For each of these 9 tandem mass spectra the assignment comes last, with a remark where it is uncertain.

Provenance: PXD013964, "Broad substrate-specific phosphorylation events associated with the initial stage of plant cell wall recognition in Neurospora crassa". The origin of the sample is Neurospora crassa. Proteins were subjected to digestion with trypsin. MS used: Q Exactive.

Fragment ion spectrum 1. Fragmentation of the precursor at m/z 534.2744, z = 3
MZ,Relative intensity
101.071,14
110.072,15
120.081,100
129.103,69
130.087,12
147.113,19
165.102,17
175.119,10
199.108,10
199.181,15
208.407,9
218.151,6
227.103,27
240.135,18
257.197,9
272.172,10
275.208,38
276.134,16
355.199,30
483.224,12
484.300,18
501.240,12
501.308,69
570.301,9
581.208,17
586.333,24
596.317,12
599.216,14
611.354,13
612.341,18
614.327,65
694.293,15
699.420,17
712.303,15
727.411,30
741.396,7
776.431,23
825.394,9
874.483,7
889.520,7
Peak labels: y1 +K (147.113); y2 +K (275.208); y4 +PE (501.308); y6 +FQ (776.431); y7 +I (889.520); b5 (599.216); b6 +L (712.303); b7 +I (825.394); y1-H2O (129.103); y1-NH3 (130.087); y2-H2O (257.197); y5-H2O (611.354); y5-NH3 (612.341); b5-H3PO4 (501.240); b5-H2O (581.208); b6-H3PO4 (614.327); b6-H2O (694.293); b7-H3PO4 (727.411); b8-H3PO4 (874.483); int PE-CO (199.108); int PE (227.103); int FQ (276.134); int PEK (355.199); Q immonium (101.071); F immonium (120.081)
Rank 1: S(ph)RSSTLIFQPEKK
Confidence: very low, 35%
Lower-ranked matches: SRS(ph)STLIFQPEKK (very low, 35%); SRSS(ph)TLIFQPEKK (very low, 25%)
These differ only in where the modification sits.
From protein: Calcineurin binding protein (NCU01504, Q1K5K7) | Species: Neurospora crassa | Neutral mass: 1599.801 Da

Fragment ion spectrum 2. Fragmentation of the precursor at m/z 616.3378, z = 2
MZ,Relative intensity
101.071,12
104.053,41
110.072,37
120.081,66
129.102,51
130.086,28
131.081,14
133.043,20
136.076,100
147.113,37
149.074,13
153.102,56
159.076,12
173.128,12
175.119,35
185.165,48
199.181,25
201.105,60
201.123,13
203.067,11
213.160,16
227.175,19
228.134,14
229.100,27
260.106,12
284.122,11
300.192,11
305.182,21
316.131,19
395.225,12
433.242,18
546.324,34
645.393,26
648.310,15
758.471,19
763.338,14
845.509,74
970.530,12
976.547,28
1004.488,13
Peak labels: y1 +K (147.113); y3 +GT (305.182); y4 +Q (433.242); y5 +L (546.324); y6 +V (645.393); y7 +L (758.471); y8 +S (845.509); y9 +M (976.547); b2 +AS (159.076); y1-H2O (129.102); y1-NH3 (130.086); a2 (131.081); a3 (228.134); int SLV (300.192); int SPM (316.131); Q immonium (101.071); M immonium (104.053)
Rank 1: ASPMSLVLQGTK
Confidence: high, 99%
Chemical formula: C53H94N14O17S | Monoisotopic mass: 1230.6642 Da | Precursor error: -2.6 ppm | From protein: U5 small nuclear ribonucleoprotein component (NCU02572, Q7SHP3) | Species: Neurospora crassa | Neutral mass: 1230.661 Da

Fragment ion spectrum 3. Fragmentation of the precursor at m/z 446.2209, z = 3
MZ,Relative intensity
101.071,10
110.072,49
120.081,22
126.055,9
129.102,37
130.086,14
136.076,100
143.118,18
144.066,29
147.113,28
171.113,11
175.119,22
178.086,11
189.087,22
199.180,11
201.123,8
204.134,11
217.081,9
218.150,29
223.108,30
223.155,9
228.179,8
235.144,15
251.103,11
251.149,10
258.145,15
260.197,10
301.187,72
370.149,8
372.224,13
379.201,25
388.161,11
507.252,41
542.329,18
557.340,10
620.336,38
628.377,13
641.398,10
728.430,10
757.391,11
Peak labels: y1 +R (175.119); y5 (507.252); y6 +L (620.336); y7 +H (757.391); y7++ (379.201); b2 +DT (217.081); a2 (189.087); int SYH-H2O (370.149); int SYH (388.161); H immonium (110.072); Y immonium (136.076)
Rank 1: DTISYHLSSASR
Confidence: fairly high, 90%
Chemical formula: C56H89N17O21 | Monoisotopic mass: 1335.6419 Da | Precursor error: -0.8 ppm | From protein: Presequence protease, mitochondrial (NCU11027, V5IP54) | Species: Neurospora crassa | Neutral mass: 1335.641 Da

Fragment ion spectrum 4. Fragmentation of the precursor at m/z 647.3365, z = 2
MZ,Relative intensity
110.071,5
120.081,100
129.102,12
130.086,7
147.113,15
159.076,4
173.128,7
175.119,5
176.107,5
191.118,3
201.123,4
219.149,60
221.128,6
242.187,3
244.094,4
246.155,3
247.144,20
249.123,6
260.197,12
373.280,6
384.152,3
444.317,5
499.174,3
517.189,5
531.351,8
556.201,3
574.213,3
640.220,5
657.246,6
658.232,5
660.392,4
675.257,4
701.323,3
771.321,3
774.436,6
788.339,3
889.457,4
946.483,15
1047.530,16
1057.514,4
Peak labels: y1 +K (147.113); y2 +L (260.197); y3 +I (373.280); y4 +A (444.317); y5 +S (531.351); y6 +E (660.392); y7 +N (774.436); y8 +D (889.457); y9 +G (946.483); y10 +T (1047.530); b2 +VF (247.144); y1-H2O (129.102); y1-NH3 (130.086); y2-H2O (242.187); a2 (219.149); int TG (159.076); int FT-CO (221.128); int NE (244.094); int FT (249.123); F immonium (120.081)
Rank 1: VFTGDNESAILK
Confidence: high, 99%
Chemical formula: C57H92N14O20 | Monoisotopic mass: 1292.6612 Da | Precursor error: -2.2 ppm | From protein: DUF1687-domain-containing protein (NCU02595, Q7SG25) | Species: Neurospora crassa | Neutral mass: 1292.658 Da

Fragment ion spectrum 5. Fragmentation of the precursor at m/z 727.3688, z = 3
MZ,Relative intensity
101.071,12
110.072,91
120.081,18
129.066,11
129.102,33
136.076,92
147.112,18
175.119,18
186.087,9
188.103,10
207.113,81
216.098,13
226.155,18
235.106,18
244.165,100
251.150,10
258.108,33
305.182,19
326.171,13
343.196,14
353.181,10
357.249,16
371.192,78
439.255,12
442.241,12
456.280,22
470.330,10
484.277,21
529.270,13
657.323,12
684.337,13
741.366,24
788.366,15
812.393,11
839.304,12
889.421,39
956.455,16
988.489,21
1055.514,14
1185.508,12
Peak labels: y1 +K (147.112); y3 +GT (305.182); y4 +H (442.241); y5 +S (529.270); y6 +Q (657.323); y7 +M (788.366); y8 +T (889.421); y9 +V (988.489); b2 +AY (235.106); b10 (1055.514); y1-H2O (129.102); a2 (207.113); int NA (186.087); int QS-CO (188.103); int QS (216.098); int HL (251.150); Q immonium (101.071); H immonium (110.072); Y immonium (136.076)
Rank 1: AYGTLNHLNAHVTMQSHGTK
Confidence: fairly high, 90%
Chemical formula: C93H146N30O29S | Monoisotopic mass: 2179.0593 Da | Precursor error: +11.6 ppm | From protein: C2H2-type domain-containing protein (NCU07846, U9WGD4) | Species: Neurospora crassa | Neutral mass: 2179.085 Da

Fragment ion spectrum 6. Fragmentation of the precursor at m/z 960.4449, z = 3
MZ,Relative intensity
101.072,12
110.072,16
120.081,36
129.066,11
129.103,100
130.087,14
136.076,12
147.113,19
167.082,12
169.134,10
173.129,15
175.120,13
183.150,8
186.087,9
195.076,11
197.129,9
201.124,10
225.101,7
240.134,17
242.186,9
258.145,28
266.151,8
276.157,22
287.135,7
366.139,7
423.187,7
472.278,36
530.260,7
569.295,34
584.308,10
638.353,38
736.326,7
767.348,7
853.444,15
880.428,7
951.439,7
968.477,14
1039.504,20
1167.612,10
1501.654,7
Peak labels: y1 +K (147.113); y2 +E (276.157); y4 +PV (472.278); y6 +PS(ph) (736.326); b2 +GA (129.066); b3 +G (186.087); b4 +T (287.135); b9 (767.348); b10 +L (880.428); b15 (1501.654); y1-H2O (129.103); y1-NH3 (130.087); y2-H2O (258.145); y6-H3PO4 (638.353); y9-H3PO4 (853.444); y10-H3PO4 (968.477); y11-H3PO4 (1039.504); y12-H3PO4 (1167.612); y12-H3PO4++ (584.308); a2 (101.072); int PV-CO (169.134); int PV (197.129); int LK (242.186); H immonium (110.072); Y immonium (136.076)
Rank 1: GAGTNAASHLYDDDLLKADGSAPS(ph)PVEK
Confidence: high, 99%
Chemical formula: C119H188N33O48P | Monoisotopic mass: 2878.3022 Da | Precursor error: +3.7 ppm | From protein: NTF2 domain-containing protein (NCU09259, Q7SF51) | Species: Neurospora crassa | Neutral mass: 2878.313 Da

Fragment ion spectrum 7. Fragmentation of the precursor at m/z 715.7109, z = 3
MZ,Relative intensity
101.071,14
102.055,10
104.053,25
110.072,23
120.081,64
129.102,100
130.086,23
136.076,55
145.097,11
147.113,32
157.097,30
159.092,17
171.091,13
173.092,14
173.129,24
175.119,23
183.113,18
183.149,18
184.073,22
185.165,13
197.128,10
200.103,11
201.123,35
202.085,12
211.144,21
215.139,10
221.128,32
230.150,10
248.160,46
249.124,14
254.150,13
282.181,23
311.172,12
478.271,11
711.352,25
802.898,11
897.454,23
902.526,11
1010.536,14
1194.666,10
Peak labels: y1 +K (147.113); y2 +T (248.160); y4 +MV (478.271); y14++ (802.898); b2 +GV (157.097); y1-NH3 (130.086); y2-H2O (230.150); a2 (129.102); E immonium (102.055); M immonium (104.053)
Rank 1: GVVTALVENGLRVDEDMVTK
Confidence: fairly high, 90%
Chemical formula: C91H157N25O32S | Monoisotopic mass: 2144.1147 Da | Precursor error: -1.8 ppm | From protein: Exosome complex exonuclease Rrp4 (NCU04009, Q1K617) | Species: Neurospora crassa | Neutral mass: 2144.111 Da

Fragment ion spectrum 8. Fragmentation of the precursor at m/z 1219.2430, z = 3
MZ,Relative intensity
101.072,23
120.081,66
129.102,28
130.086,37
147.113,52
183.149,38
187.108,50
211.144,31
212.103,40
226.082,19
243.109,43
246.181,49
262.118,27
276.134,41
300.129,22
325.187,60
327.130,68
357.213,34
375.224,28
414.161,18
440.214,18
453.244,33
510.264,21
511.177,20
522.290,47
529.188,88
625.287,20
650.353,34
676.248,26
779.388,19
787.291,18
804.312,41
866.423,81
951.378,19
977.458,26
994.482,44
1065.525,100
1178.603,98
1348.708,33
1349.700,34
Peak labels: y1 +K (147.113); y2 +V (246.181); y3 +E (375.224); y4 +F (522.290); y5 +Q (650.353); y6 +E (779.388); y7 +S (866.423); y8 +Q (994.482); y9 +A (1065.525); y10 +L (1178.603); y12 +GI (1348.708); y1-H2O (129.102); y1-NH3 (130.086); y3-H2O (357.213); y8-NH3 (977.458); a2 (187.108); int PL-CO (183.149); int PL (211.144); int PN (212.103); int NQ (243.109); int FN (262.118); int FQ (276.134); int NQG (300.129); int PLN (325.187); int PND (327.130); int PNDS (414.161); int DPLN (440.214); int PLNQ (453.244); int PLNQG (510.264); int PNDSD (529.188); Q immonium (101.072); F immonium (120.081); y12 M+1 (1349.700)
Rank 1: DVPNDSDFQFNFQSVDPLNQGILAQSEQFEVK
Confidence: fairly high, 90%
Chemical formula: C162H239N41O56 | Monoisotopic mass: 3654.7114 Da | Precursor error: -1.2 ppm | From protein: Anchored cell wall protein 3 (acw-3, Q7SAW7) | Species: Neurospora crassa | Neutral mass: 3654.707 Da

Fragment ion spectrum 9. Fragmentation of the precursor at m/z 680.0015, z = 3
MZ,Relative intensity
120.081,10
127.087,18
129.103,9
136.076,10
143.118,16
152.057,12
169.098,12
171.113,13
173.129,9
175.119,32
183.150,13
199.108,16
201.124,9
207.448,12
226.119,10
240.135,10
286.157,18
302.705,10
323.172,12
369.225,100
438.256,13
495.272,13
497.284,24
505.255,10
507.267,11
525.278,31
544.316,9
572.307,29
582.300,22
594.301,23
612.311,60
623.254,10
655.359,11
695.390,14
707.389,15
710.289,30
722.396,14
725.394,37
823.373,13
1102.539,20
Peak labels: y1 +R (175.119); y3 +PP (369.225); y5 +SS(ph) (623.254); y6 +S (710.289); y7 +L (823.373); b5 (572.307); b11 (1102.539); y5-H3PO4 (525.278); y6-H3PO4 (612.311); y7-H3PO4 (725.394); a5 (544.316); int GI-CO (143.118); int GI (171.113); int LS-CO (173.129); int PT (199.108); int LS (201.124); Y immonium (136.076)
Rank 1: YPTPIPTSSTGILSSS(ph)PPR
Confidence: medium, 75%
Lower-ranked matches: YPTPIPTSSTGILSS(ph)SPPR (very low, 15%)
These differ only in where the modification sits.
From protein: Transcription factor Tos4 (NCU11322, A7UWT1) | Species: Neurospora crassa | Neutral mass: 2036.983 Da